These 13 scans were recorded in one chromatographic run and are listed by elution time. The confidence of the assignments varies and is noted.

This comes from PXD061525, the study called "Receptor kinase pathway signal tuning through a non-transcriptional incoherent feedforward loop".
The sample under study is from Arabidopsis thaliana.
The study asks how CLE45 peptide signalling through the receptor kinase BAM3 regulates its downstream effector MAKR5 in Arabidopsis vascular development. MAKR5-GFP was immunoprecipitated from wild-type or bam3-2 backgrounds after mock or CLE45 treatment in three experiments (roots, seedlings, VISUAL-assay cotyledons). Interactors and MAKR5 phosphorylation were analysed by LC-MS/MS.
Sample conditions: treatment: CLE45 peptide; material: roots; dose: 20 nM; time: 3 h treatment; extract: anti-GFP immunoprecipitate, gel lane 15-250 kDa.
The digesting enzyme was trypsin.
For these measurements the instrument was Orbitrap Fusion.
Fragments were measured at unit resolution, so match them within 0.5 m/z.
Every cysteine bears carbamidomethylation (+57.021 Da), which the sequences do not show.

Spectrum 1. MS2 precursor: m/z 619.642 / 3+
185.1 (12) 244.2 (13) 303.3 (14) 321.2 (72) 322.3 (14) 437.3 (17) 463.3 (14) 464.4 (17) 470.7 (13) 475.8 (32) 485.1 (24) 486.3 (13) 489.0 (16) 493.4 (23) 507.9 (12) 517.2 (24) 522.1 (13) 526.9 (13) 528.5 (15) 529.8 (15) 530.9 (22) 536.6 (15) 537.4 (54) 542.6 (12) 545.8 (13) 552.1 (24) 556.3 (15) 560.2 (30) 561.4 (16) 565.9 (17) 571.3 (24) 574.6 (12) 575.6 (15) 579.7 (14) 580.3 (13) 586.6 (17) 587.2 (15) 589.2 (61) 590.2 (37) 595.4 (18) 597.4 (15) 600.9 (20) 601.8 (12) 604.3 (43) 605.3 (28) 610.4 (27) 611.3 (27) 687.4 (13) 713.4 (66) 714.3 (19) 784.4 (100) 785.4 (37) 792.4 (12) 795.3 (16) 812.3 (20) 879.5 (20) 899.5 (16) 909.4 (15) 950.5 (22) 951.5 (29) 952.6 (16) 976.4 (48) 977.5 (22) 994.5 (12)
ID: VRNDIDAPPSSESGEKR (99%)
Peak labels: 303.3: y2, 489.0: y9^2, 537.4: y10^2, 713.4: b6 or b14^2, 784.4: b7, 785.4: b7+i, 792.4: y7, 879.5: y8 or y16^2, 976.4: y9, 977.5: y9+i

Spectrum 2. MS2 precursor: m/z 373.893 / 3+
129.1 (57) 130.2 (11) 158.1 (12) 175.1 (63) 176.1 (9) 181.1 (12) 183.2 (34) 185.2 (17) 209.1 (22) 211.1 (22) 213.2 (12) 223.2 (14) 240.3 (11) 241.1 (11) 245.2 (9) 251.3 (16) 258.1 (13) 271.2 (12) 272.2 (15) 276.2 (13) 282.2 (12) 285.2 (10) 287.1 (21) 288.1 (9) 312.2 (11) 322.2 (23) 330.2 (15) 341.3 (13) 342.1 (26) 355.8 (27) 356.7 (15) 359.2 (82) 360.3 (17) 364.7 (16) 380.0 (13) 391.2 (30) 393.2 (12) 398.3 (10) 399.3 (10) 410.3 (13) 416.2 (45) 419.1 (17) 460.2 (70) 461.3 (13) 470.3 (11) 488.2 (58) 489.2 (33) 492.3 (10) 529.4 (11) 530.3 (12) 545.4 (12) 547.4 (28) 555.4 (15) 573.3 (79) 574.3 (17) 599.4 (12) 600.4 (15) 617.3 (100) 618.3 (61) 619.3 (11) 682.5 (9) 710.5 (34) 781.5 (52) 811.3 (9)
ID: KPIAHITPSR (99%)
Peak labels: 158.1: y1-NH3, 175.1: y1, 183.2: b5^3, 209.1: b2-NH3, 287.1: y5^2 or b8^3, 342.1: y3-NH3, 355.8: y6^2, 359.2: y3, 360.3: y3+i, 391.2: y7^2, 393.2: b4-NH3, 410.3: b4, 460.2: y4, 461.3: y4+i, 547.4: b5, 573.3: y5, 574.3: y5+i, 710.5: y6, 781.5: y7

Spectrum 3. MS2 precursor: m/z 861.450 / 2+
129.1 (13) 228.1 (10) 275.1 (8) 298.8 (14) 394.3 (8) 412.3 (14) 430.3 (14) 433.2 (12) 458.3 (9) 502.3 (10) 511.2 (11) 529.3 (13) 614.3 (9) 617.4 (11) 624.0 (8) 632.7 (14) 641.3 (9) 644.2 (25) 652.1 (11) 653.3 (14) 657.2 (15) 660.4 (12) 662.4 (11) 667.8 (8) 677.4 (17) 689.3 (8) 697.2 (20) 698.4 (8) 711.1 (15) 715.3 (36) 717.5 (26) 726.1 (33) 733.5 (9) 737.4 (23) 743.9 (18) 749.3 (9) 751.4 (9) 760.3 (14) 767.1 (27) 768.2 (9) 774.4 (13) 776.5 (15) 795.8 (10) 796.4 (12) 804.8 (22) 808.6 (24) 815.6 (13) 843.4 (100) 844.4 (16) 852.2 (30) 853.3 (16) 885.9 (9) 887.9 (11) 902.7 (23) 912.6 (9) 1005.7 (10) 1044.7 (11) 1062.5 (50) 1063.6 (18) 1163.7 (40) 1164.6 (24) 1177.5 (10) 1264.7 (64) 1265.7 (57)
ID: IGTSVTTGTQDSGELKK (99%)
Peak labels: 129.1: y1-H2O, 275.1: y2, 430.3: a5, 458.3: b5, 660.4: b7, 717.5: b8, 726.1: y14^2, 776.5: y7, 852.2: precursor-H2O^2, 1062.5: y10, 1063.6: y10+i, 1163.7: y11, 1164.6: y11+i, 1264.7: y12, 1265.7: y12+i

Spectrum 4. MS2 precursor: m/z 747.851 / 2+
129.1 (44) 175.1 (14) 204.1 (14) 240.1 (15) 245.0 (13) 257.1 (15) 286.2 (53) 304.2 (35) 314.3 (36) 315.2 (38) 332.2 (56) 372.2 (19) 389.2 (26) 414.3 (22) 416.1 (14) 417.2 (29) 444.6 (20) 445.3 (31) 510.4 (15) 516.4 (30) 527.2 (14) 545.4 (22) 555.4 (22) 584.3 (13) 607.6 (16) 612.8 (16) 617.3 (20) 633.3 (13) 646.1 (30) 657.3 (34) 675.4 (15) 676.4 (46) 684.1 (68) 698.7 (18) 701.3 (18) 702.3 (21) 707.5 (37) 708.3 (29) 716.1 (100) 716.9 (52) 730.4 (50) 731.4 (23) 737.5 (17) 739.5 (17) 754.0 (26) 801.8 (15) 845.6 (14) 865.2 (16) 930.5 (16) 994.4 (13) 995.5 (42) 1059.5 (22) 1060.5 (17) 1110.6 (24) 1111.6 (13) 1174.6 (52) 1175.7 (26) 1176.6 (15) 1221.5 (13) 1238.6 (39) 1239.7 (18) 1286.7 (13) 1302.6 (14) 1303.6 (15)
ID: KQDEEVM[+15.9949]SM[+15.9949]LPR (90%)
Peak labels: 175.1: y1, 240.1: b2-NH3, 257.1: b2, 372.2: b3, 684.1: y11^2, 865.2: y7, 994.4: y8, 1110.6: b9, 1111.6: b9+i, 1221.5: y10-NH3, 1238.6: y10, 1239.7: y10+i, 1302.6: b11-H2O, 1303.6: b11-NH3

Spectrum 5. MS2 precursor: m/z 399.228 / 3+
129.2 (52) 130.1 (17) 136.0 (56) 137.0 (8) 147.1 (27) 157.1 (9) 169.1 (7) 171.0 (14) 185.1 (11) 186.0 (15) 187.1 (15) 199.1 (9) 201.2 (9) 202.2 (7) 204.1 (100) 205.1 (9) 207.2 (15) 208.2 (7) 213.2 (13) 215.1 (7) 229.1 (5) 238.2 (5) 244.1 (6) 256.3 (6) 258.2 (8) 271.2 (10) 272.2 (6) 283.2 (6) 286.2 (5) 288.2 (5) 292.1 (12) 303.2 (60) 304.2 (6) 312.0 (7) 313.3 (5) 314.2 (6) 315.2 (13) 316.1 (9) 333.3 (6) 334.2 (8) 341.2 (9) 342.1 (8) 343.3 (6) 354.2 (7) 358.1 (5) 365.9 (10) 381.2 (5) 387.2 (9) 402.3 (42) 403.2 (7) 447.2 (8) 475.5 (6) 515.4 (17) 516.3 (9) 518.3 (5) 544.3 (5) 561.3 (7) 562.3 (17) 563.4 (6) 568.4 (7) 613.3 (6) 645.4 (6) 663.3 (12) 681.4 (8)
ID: YKGGSSTLVVGK (99%)
Peak labels: 129.2: y1-H2O, 136.0: immonium Y, 147.1: y1, 187.1: y2-NH3, 204.1: y2, 286.2: y3-NH3, 292.1: b2, 303.2: y3, 341.2: b7^2, 402.3: y4, 403.2: y4+i, 447.2: b9^2, 515.4: y5, 562.3: b6-H2O, 563.4: b6-H2O+i, 663.3: b7-H2O, 681.4: b7

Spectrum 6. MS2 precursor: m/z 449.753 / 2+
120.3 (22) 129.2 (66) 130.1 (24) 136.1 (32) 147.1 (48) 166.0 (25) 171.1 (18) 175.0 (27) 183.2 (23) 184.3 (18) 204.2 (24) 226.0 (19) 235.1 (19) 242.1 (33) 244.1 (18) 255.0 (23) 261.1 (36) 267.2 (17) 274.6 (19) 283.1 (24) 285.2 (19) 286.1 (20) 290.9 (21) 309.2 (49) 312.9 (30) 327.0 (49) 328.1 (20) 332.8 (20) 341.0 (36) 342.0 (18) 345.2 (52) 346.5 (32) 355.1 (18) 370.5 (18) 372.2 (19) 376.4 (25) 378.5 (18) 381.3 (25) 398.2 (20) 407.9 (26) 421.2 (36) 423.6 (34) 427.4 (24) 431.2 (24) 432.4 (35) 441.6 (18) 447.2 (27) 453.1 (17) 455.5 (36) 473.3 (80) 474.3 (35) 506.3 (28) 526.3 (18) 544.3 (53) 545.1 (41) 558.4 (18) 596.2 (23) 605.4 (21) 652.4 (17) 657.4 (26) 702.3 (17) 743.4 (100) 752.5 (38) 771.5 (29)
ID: AGLIAPDGGK (99%)
Peak labels: 129.2: b2 or y1-H2O, 147.1: y1, 204.2: y2, 242.1: b3, 244.1: y3-NH3, 261.1: y3, 473.3: y5, 526.3: y6-H2O, 544.3: y6, 657.4: y7, 752.5: b9

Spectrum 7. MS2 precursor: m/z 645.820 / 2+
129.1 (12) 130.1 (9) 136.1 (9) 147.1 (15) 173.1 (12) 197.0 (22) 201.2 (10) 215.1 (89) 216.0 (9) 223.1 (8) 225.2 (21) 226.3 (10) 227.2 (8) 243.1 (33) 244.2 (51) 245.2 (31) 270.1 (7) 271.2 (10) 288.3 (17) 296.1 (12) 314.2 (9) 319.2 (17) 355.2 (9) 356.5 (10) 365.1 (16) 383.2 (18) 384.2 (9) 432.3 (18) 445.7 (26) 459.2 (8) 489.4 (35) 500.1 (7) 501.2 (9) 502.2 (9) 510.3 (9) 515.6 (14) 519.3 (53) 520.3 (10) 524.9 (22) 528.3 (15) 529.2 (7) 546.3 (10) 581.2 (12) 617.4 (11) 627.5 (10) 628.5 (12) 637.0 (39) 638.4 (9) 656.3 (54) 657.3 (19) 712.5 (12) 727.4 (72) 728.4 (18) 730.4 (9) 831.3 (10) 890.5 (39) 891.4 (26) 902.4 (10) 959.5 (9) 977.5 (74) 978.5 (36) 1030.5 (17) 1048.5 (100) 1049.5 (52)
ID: ELASYAHSLGDK (99%)
Peak labels: 129.1: y1-H2O, 136.1: immonium Y, 147.1: y1, 215.1: a2, 225.2: b2-H2O, 243.1: b2, 244.2: y2-H2O, 296.1: b3-H2O, 314.2: b3, 319.2: y3, 383.2: b4-H2O, 432.3: y4, 489.4: y9^2, 519.3: y5, 520.3: y5+i, 524.9: y10^2, 546.3: b5-H2O, 617.4: b6-H2O, 637.0: precursor-H2O^2, 656.3: y6, 657.3: y6+i, 727.4: y7, 728.4: y7+i, 890.5: y8, 891.4: y8+i, 959.5: y9-H2O, 977.5: y9, 978.5: y9+i, 1030.5: y10-H2O, 1048.5: y10, 1049.5: y10+i

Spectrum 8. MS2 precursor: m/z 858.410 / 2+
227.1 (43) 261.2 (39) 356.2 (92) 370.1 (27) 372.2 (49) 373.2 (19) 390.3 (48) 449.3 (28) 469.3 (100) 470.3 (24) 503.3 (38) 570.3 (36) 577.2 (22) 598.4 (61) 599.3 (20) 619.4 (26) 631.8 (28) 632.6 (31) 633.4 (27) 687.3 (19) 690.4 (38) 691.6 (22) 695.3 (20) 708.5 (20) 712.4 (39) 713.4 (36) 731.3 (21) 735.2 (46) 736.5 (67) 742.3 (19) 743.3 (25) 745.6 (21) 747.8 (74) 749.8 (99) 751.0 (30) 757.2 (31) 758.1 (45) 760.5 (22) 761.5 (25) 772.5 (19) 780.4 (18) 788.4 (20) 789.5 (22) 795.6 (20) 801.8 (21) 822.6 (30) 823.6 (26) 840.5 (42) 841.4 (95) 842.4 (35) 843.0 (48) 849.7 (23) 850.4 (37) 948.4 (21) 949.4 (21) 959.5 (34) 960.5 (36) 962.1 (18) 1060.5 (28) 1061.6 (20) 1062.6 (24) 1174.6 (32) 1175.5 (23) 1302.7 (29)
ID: SDPNQNTGIVIQNCR (90%)
Peak labels: 449.3: y3, 577.2: y4, 690.4: y5, 691.6: y5+i, 757.2: b7, 772.5: y6-NH3, 789.5: y6, 849.7: precursor-H2O^2, 959.5: y8, 1060.5: y9, 1061.6: y9+i, 1174.6: y10, 1175.5: y10+i, 1302.7: y11

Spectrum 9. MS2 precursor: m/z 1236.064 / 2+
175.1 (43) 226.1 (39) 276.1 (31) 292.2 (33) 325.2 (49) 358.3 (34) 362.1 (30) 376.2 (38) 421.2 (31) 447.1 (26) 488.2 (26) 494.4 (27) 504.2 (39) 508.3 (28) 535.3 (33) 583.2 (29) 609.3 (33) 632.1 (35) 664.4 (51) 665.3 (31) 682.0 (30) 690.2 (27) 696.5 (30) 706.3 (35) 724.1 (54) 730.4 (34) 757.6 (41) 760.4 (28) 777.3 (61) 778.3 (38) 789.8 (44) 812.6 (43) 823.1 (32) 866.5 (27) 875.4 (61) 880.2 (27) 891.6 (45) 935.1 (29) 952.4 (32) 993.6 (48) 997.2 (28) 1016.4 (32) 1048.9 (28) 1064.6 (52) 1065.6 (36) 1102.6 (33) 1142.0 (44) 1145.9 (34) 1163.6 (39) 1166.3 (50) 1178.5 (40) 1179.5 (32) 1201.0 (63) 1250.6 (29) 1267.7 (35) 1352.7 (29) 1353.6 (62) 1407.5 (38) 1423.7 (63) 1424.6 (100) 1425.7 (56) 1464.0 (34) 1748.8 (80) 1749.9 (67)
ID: SGFAMTEPQVASSDATNIECSIR (99%)
Peak labels: 175.1: y1, 292.2: b3, 494.4: b5, 535.3: y4, 664.4: y5, 706.3: b7-H2O, 724.1: b7, 760.4: y6-NH3, 777.3: y6, 778.3: y6+i, 891.6: y7, 1178.5: y10, 1179.5: y10+i, 1352.7: y12, 1423.7: y13

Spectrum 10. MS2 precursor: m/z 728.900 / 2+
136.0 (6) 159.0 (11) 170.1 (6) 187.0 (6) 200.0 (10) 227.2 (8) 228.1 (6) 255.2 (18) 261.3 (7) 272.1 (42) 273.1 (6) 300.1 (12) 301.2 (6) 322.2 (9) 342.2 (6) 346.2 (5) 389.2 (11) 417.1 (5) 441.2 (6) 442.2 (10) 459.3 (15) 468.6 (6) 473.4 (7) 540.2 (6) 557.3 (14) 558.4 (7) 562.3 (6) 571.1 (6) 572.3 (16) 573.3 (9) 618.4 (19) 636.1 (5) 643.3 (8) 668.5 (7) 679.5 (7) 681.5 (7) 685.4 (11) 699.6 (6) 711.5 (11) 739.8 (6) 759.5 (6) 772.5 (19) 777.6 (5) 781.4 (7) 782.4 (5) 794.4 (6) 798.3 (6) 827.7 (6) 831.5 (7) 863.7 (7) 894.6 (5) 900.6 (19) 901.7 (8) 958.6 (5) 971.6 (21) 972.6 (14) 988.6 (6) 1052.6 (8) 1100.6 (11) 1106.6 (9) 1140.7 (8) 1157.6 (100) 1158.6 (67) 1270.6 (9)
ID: WIGEAQSILINGR (99%)
Peak labels: 272.1: a2, 300.1: b2, 346.2: y3, 441.2: y4-H2O, 459.3: y4, 557.3: b5, 558.4: b5+i, 572.3: y5, 636.1: y12^2, 685.4: b6 or y6, 772.5: y7, 900.6: y8, 901.7: y8+i, 971.6: y9, 972.6: y9+i, 1100.6: y10, 1157.6: y11, 1158.6: y11+i, 1270.6: y12

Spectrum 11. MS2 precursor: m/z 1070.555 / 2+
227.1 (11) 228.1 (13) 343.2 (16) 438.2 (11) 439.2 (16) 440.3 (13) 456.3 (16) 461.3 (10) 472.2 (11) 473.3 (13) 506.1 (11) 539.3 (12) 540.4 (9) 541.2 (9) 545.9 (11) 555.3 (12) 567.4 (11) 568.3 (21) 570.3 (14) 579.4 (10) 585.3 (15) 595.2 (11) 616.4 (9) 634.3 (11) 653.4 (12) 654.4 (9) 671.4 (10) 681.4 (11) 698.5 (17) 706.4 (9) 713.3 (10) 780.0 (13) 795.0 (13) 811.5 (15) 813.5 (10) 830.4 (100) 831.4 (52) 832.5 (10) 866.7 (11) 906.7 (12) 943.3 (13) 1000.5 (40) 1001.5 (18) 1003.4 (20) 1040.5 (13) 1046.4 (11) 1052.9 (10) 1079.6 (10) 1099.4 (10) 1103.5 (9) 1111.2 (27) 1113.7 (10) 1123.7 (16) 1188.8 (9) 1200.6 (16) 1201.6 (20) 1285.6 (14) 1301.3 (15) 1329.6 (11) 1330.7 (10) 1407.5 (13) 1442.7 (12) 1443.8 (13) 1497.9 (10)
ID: LEDNLLIETVGIPVQDDEK (99%)
Peak labels: 472.2: b4, 506.1: y4, 568.3: b5-NH3, 585.3: b5, 634.3: y5, 681.4: b6-NH3, 698.5: b6, 811.5: b7, 830.4: y7, 831.4: y7+i, 1000.5: y9, 1001.5: y9+i, 1123.7: b10-NH3, 1200.6: y11, 1329.6: y12, 1330.7: y12+i, 1442.7: y13, 1443.8: y13+i

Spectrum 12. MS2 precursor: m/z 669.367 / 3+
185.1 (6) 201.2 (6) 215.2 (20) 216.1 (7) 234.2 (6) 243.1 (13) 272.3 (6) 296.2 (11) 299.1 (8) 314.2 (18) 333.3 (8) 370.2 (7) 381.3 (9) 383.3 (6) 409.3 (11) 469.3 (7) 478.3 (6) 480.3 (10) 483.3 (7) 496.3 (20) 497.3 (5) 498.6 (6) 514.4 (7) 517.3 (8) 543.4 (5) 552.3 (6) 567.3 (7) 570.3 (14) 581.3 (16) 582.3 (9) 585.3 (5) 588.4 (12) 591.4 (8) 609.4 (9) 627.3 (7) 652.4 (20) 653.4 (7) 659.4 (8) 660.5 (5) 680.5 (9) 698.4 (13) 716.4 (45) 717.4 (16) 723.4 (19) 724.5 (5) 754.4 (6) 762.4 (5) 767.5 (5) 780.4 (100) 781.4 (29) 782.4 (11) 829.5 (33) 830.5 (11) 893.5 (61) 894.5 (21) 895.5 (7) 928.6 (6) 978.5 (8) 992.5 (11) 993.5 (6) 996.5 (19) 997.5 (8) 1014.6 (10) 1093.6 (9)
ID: ELALSLASQTVLGAATM[+15.9949]VSK (99%)
Peak labels: 215.2: a2, 234.2: y2, 243.1: b2, 296.2: b3-H2O, 314.2: b3, 333.3: y3, 409.3: b4-H2O, 480.3: y4, 496.3: b5-H2O, 497.3: b5-H2O+i, 514.4: b5, 581.3: y5, 609.4: b6-H2O, 627.3: b6, 652.4: y6, 653.4: y6+i, 680.5: b7-H2O, 698.4: b7, 723.4: y7, 724.5: y7+i, 762.4: y8-H2O, 767.5: b8-H2O, 780.4: y8, 781.4: y8+i, 893.5: y9, 894.5: y9+i, 992.5: y10, 993.5: y10+i, 996.5: b10-H2O, 1014.6: b10, 1093.6: y11

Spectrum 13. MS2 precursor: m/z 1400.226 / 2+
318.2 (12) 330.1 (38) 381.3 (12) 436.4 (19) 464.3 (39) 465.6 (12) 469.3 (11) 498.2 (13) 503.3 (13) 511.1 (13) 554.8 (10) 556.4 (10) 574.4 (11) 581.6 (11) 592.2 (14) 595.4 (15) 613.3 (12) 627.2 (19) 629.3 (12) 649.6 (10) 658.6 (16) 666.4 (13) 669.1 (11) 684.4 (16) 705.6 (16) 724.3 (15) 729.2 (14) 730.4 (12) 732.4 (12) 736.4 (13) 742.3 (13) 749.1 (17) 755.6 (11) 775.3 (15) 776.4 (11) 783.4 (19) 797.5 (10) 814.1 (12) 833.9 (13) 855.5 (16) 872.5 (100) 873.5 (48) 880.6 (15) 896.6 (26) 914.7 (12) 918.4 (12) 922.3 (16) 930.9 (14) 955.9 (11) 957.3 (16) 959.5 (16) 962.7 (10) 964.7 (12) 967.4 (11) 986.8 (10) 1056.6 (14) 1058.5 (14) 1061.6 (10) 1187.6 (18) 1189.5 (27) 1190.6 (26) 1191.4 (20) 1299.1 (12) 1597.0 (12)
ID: FQEWWGTGVLPVDADLLPPTIPGYK (60%)
Peak labels: 464.3: y4, 574.4: b4-NH3, 775.3: y7, 872.5: y8, 873.5: y8+i, 918.4: b7-NH3, 1187.6: b10-NH3